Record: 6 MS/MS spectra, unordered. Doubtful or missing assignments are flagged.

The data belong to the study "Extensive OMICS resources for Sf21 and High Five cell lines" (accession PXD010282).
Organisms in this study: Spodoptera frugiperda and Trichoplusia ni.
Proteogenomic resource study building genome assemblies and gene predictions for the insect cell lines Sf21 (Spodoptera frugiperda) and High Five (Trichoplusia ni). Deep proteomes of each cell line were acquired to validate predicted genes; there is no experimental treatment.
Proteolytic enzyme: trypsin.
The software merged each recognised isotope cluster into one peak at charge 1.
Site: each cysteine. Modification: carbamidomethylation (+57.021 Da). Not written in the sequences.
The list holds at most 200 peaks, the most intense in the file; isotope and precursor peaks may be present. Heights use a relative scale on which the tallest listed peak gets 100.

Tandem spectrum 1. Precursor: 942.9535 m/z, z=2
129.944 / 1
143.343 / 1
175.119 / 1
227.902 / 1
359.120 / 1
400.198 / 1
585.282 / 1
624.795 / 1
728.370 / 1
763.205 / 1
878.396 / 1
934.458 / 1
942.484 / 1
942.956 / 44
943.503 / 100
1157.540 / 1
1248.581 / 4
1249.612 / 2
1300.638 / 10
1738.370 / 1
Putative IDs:
- (pyro)-QPYGRPPQSYPAAAEGGR (prob. 0.60)
Assigned peaks: {"942.956": "precursor++", "1300.638": "y13+", "1157.540": "b10+", "585.282": "b5+", "175.119": "y1+", "400.198": "y4-H2O+", "728.370": "y8+", "934.458": "precursor-NH3++"}

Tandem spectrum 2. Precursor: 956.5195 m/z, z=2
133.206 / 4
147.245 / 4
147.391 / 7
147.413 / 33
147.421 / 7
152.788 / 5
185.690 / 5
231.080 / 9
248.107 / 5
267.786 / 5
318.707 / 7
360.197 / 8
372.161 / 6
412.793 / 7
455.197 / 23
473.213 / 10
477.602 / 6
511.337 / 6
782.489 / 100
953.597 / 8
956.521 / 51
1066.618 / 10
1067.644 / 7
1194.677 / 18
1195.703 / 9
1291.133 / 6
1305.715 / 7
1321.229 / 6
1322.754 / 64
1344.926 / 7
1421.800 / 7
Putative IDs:
- ELM(ox)TVQQNAVPVLLQGR (prob. 0.90)
Calculated mass: 1911.0248 Da
Precursor error: -0.2 ppm
Bonds covered: 6 of 16
Taxon: Trichoplusia ni
Assigned peaks: {"782.489": "y7+", "1322.754": "y12+", "1194.677": "y11+", "473.213": "b4-H2O+", "1066.618": "y10+", "360.197": "y3+", "1421.800": "y13+", "1305.715": "y12-NH3+", "372.161": "b3-H2O+"}

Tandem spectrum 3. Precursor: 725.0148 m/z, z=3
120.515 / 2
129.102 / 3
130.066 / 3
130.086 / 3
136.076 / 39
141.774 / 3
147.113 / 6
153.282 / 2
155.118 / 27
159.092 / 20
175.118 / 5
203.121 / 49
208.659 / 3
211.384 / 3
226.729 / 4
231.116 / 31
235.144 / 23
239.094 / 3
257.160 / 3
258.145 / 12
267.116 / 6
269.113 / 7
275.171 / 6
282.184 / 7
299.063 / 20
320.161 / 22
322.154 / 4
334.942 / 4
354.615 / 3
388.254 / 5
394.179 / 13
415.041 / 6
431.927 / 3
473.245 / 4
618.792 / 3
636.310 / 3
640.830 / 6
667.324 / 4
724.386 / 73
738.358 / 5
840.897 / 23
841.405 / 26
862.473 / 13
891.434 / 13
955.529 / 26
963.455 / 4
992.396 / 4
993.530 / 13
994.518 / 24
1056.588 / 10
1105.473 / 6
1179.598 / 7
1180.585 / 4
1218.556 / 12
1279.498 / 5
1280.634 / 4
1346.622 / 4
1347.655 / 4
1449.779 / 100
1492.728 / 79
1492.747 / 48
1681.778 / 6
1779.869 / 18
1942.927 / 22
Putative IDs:
- VMYVGMPDTEDRYDILQK (prob. 0.99)
Calculated mass: 2172.0231 Da
Precursor error: -0.3 ppm
Bonds covered: 9 of 17
Taxon: Trichoplusia ni
Assigned peaks: {"1492.728": "y12+", "203.121": "a2+", "136.076": "imm(Y)", "231.116": "b2+", "841.405": "y14++ 13C", "840.897": "y14++", "320.161": "internal YVG", "1942.927": "y16+", "1779.869": "y15+", "394.179": "b3+", "258.145": "y2-NH3+", "1179.598": "y9+", "147.113": "y1+", "640.830": "y10++", "275.171": "y2+", "1105.473": "b10-H2O+", "388.254": "y3+", "738.358": "y12-NH3++", "1280.634": "y10+", "963.455": "y16-NH3++", "257.160": "y2-H2O+", "129.102": "y1-H2O+", "130.086": "y1-NH3+"}

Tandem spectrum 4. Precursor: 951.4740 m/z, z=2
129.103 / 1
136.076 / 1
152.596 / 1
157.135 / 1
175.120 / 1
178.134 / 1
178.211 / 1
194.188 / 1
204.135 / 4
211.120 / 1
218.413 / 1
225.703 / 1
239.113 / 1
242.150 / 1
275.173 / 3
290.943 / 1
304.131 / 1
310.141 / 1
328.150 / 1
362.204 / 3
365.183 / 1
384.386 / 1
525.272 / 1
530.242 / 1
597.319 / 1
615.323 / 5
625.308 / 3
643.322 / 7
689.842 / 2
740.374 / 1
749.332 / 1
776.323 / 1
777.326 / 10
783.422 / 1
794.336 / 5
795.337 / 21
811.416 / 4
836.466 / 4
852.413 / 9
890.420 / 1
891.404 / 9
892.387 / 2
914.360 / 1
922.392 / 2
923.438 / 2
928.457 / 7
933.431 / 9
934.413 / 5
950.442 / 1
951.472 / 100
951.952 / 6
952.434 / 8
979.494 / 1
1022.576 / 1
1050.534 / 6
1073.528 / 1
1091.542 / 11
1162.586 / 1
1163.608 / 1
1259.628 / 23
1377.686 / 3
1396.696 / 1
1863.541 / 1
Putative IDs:
- IAGYTHPAPAAPTEYSAGK (prob. 0.99)
Calculated mass: 1900.9319 Da
Precursor error: +0.8 ppm
Bonds covered: 11 of 18
Taxon: Trichoplusia ni
Assigned peaks: {"951.472": "precursor++", "1259.628": "y13+", "1091.542": "y11+", "852.413": "y8+", "643.322": "b6+", "1050.534": "b11+", "615.323": "a6+", "811.416": "b8+", "204.135": "y2+", "625.308": "b6-H2O+", "362.204": "y4+", "275.173": "y3+", "1377.686": "b14+", "689.842": "y14-H2O++", "923.438": "y9+", "525.272": "y5+", "328.150": "internal PTE", "242.150": "b3+", "979.494": "b10+", "740.374": "b7+", "1162.586": "y12+", "129.103": "y1-H2O+", "136.076": "imm(Y)", "783.422": "a8+", "211.120": "internal TH-CO", "1396.696": "y14+", "1073.528": "y11-H2O+", "310.141": "internal PTE-H2O", "239.113": "internal TH", "157.135": "a2+"}

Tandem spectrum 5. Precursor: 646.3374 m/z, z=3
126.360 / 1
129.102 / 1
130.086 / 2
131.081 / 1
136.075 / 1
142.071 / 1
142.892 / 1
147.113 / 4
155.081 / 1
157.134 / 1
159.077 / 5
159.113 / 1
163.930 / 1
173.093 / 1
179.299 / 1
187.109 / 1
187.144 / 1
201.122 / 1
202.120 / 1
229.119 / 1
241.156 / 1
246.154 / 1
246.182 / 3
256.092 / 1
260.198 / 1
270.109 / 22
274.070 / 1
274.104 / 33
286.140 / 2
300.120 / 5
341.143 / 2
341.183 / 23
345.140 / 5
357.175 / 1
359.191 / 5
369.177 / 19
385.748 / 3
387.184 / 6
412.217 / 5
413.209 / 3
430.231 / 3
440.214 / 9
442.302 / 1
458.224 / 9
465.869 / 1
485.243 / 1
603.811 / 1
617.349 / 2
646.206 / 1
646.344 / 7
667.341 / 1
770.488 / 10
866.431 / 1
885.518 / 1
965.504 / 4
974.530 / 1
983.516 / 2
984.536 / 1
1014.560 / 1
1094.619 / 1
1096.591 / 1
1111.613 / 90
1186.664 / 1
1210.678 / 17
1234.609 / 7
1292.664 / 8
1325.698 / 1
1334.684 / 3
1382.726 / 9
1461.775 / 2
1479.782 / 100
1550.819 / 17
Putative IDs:
- TGDLAPGDVPEDTRAPVVK (prob. 0.99)
Calculated mass: 1935.9902 Da
Precursor error: +0.1 ppm
Bonds covered: 14 of 18
Taxon: Trichoplusia ni
Assigned peaks: {"1479.782": "y14+", "1111.613": "y10+", "274.104": "b3+", "270.109": "internal PGD", "369.177": "b4-H2O+", "1550.819": "y15+", "1210.678": "y11+", "770.488": "y7+", "1382.726": "y13+", "440.214": "b5-H2O+", "458.224": "b5+", "387.184": "b4+", "359.191": "a4+", "159.077": "b2+", "147.113": "y1+", "430.231": "a5+", "246.182": "y2+", "385.748": "y7++", "286.140": "internal GDL", "1461.775": "y14-H2O+", "130.086": "y1-NH3+", "341.143": "internal APGD", "229.119": "internal DL", "256.092": "b3-H2O+", "885.518": "y8+", "129.102": "y1-H2O+", "442.302": "y4+", "1325.698": "y12+", "155.081": "internal PG", "1014.560": "y9+", "201.122": "internal DL-CO", "357.175": "internal GDLA", "131.081": "a2+"}

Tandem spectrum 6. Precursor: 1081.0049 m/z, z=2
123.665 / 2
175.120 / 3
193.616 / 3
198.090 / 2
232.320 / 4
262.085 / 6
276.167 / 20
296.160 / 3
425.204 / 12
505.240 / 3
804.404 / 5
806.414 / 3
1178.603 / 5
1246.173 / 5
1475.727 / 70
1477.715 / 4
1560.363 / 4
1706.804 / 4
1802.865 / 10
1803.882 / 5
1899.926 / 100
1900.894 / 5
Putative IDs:
- M(ox)NPPTEPEAFQVWLNDTR (prob. 0.90)
Calculated mass: 2159.9946 Da
Precursor error: +0.3 ppm
Bonds covered: 8 of 17
Taxon: Trichoplusia ni
Assigned peaks: {"1899.926": "y16+", "1475.727": "y12+", "276.167": "y2+", "425.204": "internal PPTE", "1802.865": "y15+", "262.085": "b2+", "1803.882": "y15+ 13C", "1178.603": "y9+", "804.404": "y6+", "296.160": "internal PPT", "505.240": "y4+", "175.120": "y1+"}